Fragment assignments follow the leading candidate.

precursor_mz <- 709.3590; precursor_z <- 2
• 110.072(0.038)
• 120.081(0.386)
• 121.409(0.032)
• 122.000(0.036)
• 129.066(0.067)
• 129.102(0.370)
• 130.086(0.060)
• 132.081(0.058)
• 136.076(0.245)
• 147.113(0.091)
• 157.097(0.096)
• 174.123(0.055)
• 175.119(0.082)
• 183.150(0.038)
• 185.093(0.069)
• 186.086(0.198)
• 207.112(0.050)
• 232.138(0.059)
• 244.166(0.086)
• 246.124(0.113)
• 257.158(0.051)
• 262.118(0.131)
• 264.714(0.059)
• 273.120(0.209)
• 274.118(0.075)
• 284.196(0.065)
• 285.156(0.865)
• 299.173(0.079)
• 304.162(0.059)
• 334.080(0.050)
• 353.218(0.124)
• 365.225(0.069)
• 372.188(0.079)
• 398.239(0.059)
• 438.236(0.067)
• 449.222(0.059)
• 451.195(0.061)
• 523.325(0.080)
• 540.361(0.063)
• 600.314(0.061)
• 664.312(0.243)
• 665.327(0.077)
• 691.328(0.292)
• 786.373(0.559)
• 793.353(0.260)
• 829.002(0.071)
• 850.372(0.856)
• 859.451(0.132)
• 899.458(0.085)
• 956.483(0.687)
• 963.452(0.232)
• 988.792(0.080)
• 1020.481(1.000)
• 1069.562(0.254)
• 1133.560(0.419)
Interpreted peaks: [(129.102, "a2"), (157.097, "b2"), (175.119, "y1"), (186.086, "internal GQ"), (257.158, "a3"), (284.196, "internal LGL"), (285.156, "b3"), (299.173, "internal GQL"), (304.162, "y2"), (398.239, "b4"), (438.236, "b5-NH3"), (451.195, "y3"), (600.314, "y5-CH4SO"), (664.312, "y5"), (786.373, "y7-CH4SO"), (793.353, "y6"), (850.372, "y7"), (899.458, "y8-CH4SO"), (956.483, "y9-CH4SO"), (963.452, "y8"), (1020.481, "y9"), (1069.562, "y10-CH4SO"), (1133.560, "y10")]
First choice: VGQLGLGENVM[Oxidation]ER (99%)
Mods: oxidation on M11 | Chemical formula: C58H100N18O21S | Theoretical neutral mass: 1416.7031 Da | Matched intensity: 68% | Bonds covered: 10 of 12 | Source protein: Regulator of chromosome condensation (RCC1, P18754) | Species: Homo sapiens | Residues whose order the peaks leave open: V1-G2, N9-V10

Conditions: The sample was obtained from Homo sapiens. Fragmented by HCD.